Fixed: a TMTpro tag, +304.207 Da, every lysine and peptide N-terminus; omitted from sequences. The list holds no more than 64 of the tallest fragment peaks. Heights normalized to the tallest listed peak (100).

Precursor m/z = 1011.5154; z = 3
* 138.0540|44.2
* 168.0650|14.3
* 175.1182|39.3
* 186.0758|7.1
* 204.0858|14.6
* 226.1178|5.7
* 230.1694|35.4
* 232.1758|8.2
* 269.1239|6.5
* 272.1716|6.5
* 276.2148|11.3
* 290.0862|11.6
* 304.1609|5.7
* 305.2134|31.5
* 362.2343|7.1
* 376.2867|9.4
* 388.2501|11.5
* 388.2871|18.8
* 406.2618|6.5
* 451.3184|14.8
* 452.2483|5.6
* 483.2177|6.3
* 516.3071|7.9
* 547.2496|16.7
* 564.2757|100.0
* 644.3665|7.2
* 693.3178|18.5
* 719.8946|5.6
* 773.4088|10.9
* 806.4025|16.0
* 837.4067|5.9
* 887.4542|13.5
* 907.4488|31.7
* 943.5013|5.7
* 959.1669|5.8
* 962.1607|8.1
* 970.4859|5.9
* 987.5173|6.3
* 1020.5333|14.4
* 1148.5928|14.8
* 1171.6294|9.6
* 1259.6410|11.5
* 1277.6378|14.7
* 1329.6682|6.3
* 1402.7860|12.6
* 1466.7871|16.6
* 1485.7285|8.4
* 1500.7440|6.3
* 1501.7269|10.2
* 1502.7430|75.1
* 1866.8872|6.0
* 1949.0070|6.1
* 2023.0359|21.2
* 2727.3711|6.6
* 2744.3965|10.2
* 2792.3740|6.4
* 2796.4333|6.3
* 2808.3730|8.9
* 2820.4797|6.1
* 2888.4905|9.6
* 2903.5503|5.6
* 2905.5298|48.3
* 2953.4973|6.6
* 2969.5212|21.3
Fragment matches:
mz,ion
564.2757,y4
1502.7430,y12
175.1182,y1
907.4488,y7
305.2134,intact tag
693.3178,y5
547.2496,y4-NH3
1466.7871,b7-CH4SO
806.4025,y6
1148.5928,y9
1277.6378,y10
1020.5333,y8
887.4542,b5-CH4SO
773.4088,b4-CH4SO
1485.7285,y12-NH3
516.3071,b2-CH4SO
644.3665,b3-CH4SO
483.2177,internal-PQEQ
1949.0070,b11-CH4SO
837.4067,b4
304.1609,y2
452.2483,b1
Assignment: M[Oxidation]QQENM[Oxidation]KPQEQLTLEPYER
Chance of being right: 99%
Modifications: oxidation on M1 and oxidation on M6 | Elemental formula: C117[13C]14H212N30[15N]4O43S2 | Theoretical neutral mass: 3031.5240 Da | Precursor error: +0.1 ppm | Bonds covered: 12 of 18 | Species: Mus musculus | Observed mass: 3031.524 Da

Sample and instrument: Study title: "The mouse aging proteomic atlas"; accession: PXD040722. Organism: Mus musculus. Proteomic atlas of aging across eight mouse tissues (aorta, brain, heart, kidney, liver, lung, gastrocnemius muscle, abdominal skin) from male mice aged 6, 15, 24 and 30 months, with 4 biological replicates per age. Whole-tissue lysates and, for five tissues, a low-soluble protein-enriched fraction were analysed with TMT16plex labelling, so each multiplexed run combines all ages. Sample conditions: strain: C57BL/6J; genotype: wild type; mixed in run: ages 6, 15, 24 and 30 months. Digestion enzyme: trypsin. Source instrument: Orbitrap Fusion Lumos.